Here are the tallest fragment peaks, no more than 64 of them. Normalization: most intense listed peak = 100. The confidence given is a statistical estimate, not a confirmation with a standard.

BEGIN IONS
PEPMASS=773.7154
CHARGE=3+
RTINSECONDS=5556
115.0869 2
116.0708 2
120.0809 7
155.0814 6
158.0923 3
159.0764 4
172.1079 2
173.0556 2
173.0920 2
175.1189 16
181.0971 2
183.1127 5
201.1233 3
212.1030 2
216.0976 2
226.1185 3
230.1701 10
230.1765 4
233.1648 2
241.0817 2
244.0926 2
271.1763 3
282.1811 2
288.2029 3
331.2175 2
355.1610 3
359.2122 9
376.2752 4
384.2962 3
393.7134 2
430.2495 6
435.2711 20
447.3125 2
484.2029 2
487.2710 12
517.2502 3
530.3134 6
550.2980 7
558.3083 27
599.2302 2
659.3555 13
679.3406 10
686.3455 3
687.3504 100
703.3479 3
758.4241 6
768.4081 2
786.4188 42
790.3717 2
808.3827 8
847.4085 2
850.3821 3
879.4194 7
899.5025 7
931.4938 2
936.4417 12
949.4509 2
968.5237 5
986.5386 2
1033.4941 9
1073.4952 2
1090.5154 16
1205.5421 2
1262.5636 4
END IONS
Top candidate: [+229.1629]-EAGAEVLSAGDGPGAEEDFLR
Conf.: 99%
Mods: a TMT 6/10/11-plex tag on the N-terminus
Elemental formula: C96[13C]4H156N25[15N]O37
Mass error: +0.6 ppm
Matched intensity: 90%
Bonds covered: 20 of 20
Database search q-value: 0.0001
Observed mass: 2318.124 Da
Order not fixed by the main ion series: none
Assigned peaks:
  175.1189 y1
  288.2029 y2
  435.2711 y3
  550.2980 y4
  679.3406 y5
  808.3827 y6
  879.4194 y7
  936.4417 y8
  1033.4941 y9
  517.2502 y9++
  1090.5154 y10
  1205.5421 y11
  1262.5636 y12
  359.2122 b1
  430.2495 b2
  487.2710 b3
  558.3083 b4
  687.3504 b5
  786.4188 b6
  899.5025 b7
  986.5386 b8
  158.0923 y1-NH3
  271.1763 y2-NH3
  790.3717 y6-H2O
  1073.4952 y10-NH3
  768.4081 b6-H2O
  968.5237 b8-H2O
  331.2175 a1
  530.3134 a4
  659.3555 a5
  758.4241 a6
  155.0814 int. GP
  159.0764 int. SA
  173.0556 int. GD
  183.1127 int. LS-H2O
  201.1233 int. LS
  212.1030 int. GPG
  216.0976 int. SAG
  226.1185 int. PGA
  244.0926 int. AGD
  355.1610 int. PGAE
  484.2029 int. PGAEE
  599.2302 int. PGAEED
  120.0809 immonium F
  230.1701 cleaved tag

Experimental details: The sample material stems from Homo sapiens. Conditions of this sample: run type: fraction series; material: cells; fraction: 1. Enzyme: trypsin. The mass spectrometer used was Q Exactive HF, with HCD as the fragmentation method.